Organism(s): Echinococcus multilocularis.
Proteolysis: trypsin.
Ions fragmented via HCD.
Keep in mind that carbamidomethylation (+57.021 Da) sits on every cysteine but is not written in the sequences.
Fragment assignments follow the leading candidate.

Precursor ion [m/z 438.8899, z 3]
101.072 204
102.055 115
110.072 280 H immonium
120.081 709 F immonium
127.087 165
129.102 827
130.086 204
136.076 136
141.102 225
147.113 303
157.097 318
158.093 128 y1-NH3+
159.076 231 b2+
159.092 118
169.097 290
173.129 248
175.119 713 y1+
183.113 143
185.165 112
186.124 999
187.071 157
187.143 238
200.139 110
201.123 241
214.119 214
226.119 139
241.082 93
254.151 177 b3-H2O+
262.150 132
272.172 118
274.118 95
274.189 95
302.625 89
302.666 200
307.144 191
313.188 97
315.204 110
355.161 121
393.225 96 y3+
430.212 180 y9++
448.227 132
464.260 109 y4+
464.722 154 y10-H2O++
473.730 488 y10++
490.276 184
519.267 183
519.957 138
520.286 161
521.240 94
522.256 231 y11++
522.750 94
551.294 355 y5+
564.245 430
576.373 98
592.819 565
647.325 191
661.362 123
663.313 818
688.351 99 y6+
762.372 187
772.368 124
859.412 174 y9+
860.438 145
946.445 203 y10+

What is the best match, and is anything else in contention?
{"ASLPSGGGHSAAFR": "confident, 99%"}

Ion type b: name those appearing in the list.
b2.

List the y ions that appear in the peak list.
y1, y3, y4, y5, y6, y9, y10 and y11.